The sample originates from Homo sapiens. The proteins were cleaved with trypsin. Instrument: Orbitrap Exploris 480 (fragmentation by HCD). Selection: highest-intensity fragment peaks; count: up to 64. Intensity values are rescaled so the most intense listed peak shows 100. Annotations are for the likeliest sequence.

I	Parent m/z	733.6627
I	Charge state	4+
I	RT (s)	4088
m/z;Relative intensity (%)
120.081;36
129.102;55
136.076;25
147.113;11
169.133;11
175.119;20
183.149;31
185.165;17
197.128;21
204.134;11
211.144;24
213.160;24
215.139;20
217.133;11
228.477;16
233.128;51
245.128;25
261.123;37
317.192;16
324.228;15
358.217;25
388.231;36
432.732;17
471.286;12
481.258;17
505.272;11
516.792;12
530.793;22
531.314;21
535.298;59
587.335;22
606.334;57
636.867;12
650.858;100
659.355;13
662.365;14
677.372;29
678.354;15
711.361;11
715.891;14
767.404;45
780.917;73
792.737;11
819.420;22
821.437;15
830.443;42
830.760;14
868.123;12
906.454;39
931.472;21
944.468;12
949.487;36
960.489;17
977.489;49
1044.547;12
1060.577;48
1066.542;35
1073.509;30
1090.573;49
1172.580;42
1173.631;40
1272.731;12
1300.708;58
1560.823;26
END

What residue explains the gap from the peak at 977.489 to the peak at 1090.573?
Taking the difference yields 113.084, in agreement with leucine or isoleucine (L/I), residue mass 113.084.

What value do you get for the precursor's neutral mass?
2930.622 Da, i.e. (m/z − 1.00728) × 4.

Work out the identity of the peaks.
- 650.858: y13++
- 780.917: y15++
- 1300.708: y13
- 129.102: y1-H2O
- 233.128: internal-PY-CO
- 1090.573: y11
- 977.489: y10
- 1060.577: b11
- 767.404: b8
- 830.443: y16++
- 906.454: y9
- 261.123: internal-PY
- 183.149: internal-PI-CO
- 1560.823: y15
- 136.076: imm(Y)
- 211.144: internal-PI
- 213.160: internal-VL
- 530.793: b11++
- 587.335: b12++
- 819.420: y8
- 197.128: internal-PV
- 481.258: b10++
- 185.165: internal-VL-CO
- 432.732: b9++
- 324.228: internal-PIL
- 821.437: y16-H2O++
- 1272.731: b13
- 636.867: b13++
- 204.134: y2
- 147.113: y1
- 169.133: internal-PV-CO

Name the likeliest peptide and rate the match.
IKAENPGGPPVLVVPYPILASGETAKEGK
How sure: 0.99

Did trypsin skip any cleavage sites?
2 found, after K2 and K26.

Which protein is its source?
Zinc finger protein 362 (ZNF362, Q5T0B9), residues 197 to 225.

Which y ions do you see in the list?
y1, y2, y8, y9, y10, y11, y13, y15 and y16.